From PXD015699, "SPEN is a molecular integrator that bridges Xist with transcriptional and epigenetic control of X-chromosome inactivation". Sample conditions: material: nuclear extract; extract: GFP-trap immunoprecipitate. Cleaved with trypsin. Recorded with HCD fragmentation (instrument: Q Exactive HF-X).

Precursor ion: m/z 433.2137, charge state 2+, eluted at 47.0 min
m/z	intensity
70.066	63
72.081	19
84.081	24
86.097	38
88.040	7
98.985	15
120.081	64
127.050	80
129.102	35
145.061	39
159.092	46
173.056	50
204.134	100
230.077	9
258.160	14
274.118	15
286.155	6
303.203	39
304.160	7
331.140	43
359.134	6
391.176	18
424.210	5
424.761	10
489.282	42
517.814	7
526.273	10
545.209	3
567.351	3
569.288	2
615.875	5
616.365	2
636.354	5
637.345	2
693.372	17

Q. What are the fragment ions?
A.
  204.134 y2
  120.081 F immonium
  173.056 b2
  159.092 W immonium
  489.282 y4
  303.203 y3
  145.061 a2
  129.102 y1-H2O
  84.081 K-NH3 immonium
  72.081 V immonium
  391.176 int(GFW)
  693.372 y6
  258.160 int(WV-CO)
  230.077 b3
  88.040 D immonium
  286.155 int(WV)
  359.134 b4-H2O
  636.354 y5
  424.210 parent-H2O++
  545.209 b5-H2O

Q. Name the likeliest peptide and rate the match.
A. {"GDGFWVGK": "very high"}

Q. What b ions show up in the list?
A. b2 and b3.

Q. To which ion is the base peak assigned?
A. Ion y2 is the peak at m/z 204.134: the last 2 residues (GK), charge 1+.

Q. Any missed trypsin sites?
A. No site was missed.

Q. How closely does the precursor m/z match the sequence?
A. Error -0.2 ppm vs. calculated m/z 433.2138.